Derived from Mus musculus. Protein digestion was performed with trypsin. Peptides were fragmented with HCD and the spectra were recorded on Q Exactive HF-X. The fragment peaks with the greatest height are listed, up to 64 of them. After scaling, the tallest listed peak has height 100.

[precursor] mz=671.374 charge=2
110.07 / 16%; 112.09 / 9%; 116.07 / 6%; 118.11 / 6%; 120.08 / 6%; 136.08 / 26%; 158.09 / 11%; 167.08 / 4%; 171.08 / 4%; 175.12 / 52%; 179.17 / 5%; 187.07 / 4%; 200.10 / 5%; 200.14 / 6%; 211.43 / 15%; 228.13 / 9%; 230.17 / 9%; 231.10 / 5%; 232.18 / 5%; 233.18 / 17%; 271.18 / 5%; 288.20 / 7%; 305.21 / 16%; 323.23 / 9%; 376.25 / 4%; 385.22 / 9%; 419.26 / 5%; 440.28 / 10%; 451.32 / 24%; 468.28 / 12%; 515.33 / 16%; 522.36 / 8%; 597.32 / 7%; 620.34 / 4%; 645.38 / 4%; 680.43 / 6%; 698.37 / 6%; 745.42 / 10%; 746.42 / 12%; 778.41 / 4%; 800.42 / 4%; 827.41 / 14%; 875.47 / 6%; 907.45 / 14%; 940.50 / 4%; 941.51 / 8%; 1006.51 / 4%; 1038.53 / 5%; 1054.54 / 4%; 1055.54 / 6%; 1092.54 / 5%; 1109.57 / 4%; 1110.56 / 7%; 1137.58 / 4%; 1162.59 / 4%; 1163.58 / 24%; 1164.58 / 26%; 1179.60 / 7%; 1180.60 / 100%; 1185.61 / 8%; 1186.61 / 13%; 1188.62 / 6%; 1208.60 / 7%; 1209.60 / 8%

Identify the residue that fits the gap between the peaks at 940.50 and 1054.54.
They sit 114.04 apart, and that matches asparagine (N) (residue mass 114.04).

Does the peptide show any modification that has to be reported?
Yes, it bears a TMTpro tag on the N-terminus.

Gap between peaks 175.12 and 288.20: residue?
Taking the difference yields 113.08, in agreement with leucine or isoleucine (L/I), residue mass 113.08.

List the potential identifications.
(tmtpro)-YETELNLR [0.99]

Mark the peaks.
ion	m/z
R-NH3 immonium	112.09
Y immonium	136.08
y1-NH3	158.09
y1	175.12
y2-NH3	271.18
y2	288.20
tag ion	305.21
y3-NH3	385.22
a1	440.28
b1	468.28
y4	515.33
b2	597.32
b3	698.37
y6	745.42
b4	827.41
b5	940.50
b6	1054.54

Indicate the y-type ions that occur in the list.
y1, y2, y4 and y6.

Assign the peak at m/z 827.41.
The ion observed at m/z 827.41 is b4. It represents the first 4 residues (YETE), charge 1+.